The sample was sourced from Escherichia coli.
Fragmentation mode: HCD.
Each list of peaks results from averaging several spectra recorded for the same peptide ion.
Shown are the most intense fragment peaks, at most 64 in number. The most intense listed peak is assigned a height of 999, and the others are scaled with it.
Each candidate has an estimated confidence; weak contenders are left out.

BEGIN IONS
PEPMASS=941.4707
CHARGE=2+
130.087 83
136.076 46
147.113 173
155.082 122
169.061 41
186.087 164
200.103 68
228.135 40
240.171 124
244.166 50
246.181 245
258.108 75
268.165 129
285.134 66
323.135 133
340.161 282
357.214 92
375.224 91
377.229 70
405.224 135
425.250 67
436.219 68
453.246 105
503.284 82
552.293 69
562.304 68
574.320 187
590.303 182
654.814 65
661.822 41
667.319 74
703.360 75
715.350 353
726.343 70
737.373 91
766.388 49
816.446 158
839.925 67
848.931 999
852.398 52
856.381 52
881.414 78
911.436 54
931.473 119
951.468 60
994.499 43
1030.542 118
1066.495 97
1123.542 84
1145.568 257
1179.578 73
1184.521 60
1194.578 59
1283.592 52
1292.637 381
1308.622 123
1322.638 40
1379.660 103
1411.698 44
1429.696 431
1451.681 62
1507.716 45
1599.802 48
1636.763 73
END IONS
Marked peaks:
147.11,y1
246.18,y2
375.22,y3
503.28,y4
574.32,y5
703.36,y6
816.45,y7
931.47,y8
1030.54,y9
1145.57,y10
1292.64,y11
1429.70,y12
715.35,y12(2+)
1599.80,y14
848.93,y15(2+)
186.09,b2
340.16,b4
453.25,b5
590.30,b6
737.37,b7
852.40,b8
951.47,b9
1066.50,b10
1179.58,b11
1308.62,b12
654.81,b12(2+)
1379.66,b13
1507.72,b14
1636.76,b15
130.09,y1-NH3
357.21,y3-H2O
1411.70,y12-H2O
839.93,y15-H2O(2+)
169.06,b2-NH3
323.14,b4-NH3
436.22,b5-NH3
425.25,a5
562.30,a6
155.08,int(PG)
200.10,int(AQ)
258.11,int(QE)
268.17,int(PGI)
285.13,int(HF)
405.22,int(PGIH)
552.29,int(PGIHF)
667.32,int(PGIHFD)
Proposed peptide: ANPGIHFDVDLEAQEVK [99%]
Modified residues: none
Chemical formula: C83H128N22O28
Monoisotopic mass: 1880.9268 Da
Explained intensity: 86%
Bonds covered: 15 of 16
Source protein: 3-isopropylmalate dehydratase small subunit (leuD, P30126)
Species: Escherichia coli
Order not fixed by the main ion series: A1-N2